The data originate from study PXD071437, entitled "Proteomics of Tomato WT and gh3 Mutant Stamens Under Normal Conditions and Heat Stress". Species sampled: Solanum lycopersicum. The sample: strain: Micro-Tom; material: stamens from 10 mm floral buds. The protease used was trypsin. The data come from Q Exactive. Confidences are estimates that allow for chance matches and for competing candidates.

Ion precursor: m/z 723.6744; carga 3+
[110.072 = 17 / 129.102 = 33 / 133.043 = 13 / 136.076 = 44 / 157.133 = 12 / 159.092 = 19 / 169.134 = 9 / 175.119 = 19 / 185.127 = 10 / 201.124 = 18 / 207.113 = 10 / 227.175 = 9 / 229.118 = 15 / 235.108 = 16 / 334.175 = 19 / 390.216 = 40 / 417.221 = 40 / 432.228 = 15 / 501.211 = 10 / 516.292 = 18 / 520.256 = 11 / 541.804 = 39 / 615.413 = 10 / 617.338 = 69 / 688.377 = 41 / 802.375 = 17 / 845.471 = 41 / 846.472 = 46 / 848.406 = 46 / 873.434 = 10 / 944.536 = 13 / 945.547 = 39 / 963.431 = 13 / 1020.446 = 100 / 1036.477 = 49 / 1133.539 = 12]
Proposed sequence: VEGC[Carbamidomethyl]KDIYALGDC[Carbamidomethyl]ATVNQR
Estimated confidence: very strong
Precursor mass error: +1.1 ppm; Share of listed intensity explained: 59%; Bond coverage: 11 of 18; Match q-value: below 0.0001; Neutral mass: 2168.001 Da; Order not fixed by the main ion series: V1-E2, G3-I7, Y8-A9, N17-Q18
What each peak is:
- 175.119: y1
- 417.221: y3
- 516.292: y4
- 617.338: y5
- 688.377: y6
- 848.406: y7
- 963.431: y8
- 1020.446: y9
- 1133.539: y10
- 229.118: b2
- 802.375: b7
- 1036.477: b9
- 201.124: a2
- 157.133: int AL-CO
- 185.127: int AL
- 207.113: int YA-CO
- 235.108: int YA
- 133.043: imm. C(cam)
- 136.076: imm. Y